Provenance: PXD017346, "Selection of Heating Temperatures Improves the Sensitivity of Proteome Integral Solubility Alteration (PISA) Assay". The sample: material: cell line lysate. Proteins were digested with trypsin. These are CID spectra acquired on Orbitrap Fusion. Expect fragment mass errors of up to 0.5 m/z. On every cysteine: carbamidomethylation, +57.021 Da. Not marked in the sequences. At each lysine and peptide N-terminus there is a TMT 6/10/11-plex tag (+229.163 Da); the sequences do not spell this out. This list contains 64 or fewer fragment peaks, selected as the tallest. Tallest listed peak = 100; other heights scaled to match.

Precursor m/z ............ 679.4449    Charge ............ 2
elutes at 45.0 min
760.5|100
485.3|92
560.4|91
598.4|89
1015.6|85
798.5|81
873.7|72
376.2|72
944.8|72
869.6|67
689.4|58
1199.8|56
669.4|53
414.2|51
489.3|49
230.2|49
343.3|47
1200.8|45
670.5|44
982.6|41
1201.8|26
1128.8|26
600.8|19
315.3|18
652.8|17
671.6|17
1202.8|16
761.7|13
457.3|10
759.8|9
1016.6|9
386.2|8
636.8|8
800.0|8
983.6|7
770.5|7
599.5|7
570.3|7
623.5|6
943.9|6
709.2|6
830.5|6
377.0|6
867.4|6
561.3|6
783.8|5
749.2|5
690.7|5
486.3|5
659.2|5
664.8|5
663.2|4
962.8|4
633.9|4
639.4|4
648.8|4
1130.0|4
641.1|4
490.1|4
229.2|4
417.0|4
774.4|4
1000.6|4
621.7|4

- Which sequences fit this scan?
  LAALAEALK (almost certain)

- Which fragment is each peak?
  y1 +K at 376.2; y2 +L at 489.3; y3 +A at 560.4; y4 +E at 689.4; y5 +A at 760.5; y6 +L at 873.7; y7 +A at 944.8; y8 +A at 1015.6; b1 +L at 343.3; b2 +A at 414.2; b3 +A at 485.3; b4 +L at 598.4; b5 +A at 669.4; b6 +E at 798.5; b7 +A at 869.6; b8 +L at 982.6; a1 at 315.3; a2 at 386.2; a3 at 457.3; a6 at 770.5; b3 M+1 at 486.3; y3 M+1 at 561.3; b4 M+1 at 599.5; y5 M+1 at 761.7; b8 M+1 at 983.6; y8 M+1 at 1016.6

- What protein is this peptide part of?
  Protein SHQ1 homolog (SHQ1, Q6PI26), residues 398 to 406.